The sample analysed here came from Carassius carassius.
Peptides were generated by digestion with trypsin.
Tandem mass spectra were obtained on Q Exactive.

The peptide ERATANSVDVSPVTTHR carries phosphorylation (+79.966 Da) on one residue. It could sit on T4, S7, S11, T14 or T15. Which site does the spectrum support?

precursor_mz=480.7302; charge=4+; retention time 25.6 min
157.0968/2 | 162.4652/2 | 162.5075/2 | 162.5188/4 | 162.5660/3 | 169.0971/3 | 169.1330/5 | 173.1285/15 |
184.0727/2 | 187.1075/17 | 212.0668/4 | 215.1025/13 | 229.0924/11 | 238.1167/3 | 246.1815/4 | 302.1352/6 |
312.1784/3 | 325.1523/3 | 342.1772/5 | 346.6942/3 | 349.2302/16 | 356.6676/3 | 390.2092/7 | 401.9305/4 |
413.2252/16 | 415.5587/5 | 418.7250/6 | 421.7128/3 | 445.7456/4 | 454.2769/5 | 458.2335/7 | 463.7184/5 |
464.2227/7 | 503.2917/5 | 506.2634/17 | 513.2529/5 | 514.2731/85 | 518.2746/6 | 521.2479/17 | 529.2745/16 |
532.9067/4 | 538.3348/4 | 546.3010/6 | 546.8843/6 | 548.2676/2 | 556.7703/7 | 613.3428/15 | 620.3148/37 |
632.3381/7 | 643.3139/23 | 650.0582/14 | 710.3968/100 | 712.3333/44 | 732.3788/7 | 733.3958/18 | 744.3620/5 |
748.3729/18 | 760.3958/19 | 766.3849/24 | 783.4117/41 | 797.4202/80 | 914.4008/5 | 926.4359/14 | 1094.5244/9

b4 at 458.2335, b5 at 529.2745 and b6 at 643.3139 can be matched with the modification on S7, but not with it on T4. The ions y9 2+ at 506.2634 and y7 at 797.4202 fit S7 and not S11. A modification at S7 accounts for y4 at 514.2731, y6 at 710.3968 and y7 at 797.4202, whereas one at T14 does not. The site turns out to be S7: ERATANS[+79.9663]VDVSPVTTHR.

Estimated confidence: 99%
Peak assignments: 169.0971 (internal VS-H2O) | 187.1075 (internal VS) | 215.1025 (internal VD) | 302.1352 (internal DVS) | 312.1784 (y2) | 346.6942 (y6-H2O 2+) | 356.6676 (b7-H3PO4 2+) | 390.2092 (y7-H2O 2+) | 413.2252 (y3) | 458.2335 (b4) | 463.7184 (b9-H3PO4 2+) | 506.2634 (y9 2+) | 513.2529 (b10-H3PO4 2+) | 514.2731 (y4) | 529.2745 (b5) | 556.7703 (b11-H3PO4 2+) | 613.3428 (y5) | 643.3139 (b6) | 710.3968 (y6) | 712.3333 (b7-H3PO4) | 797.4202 (y7) | 926.4359 (b9-H3PO4)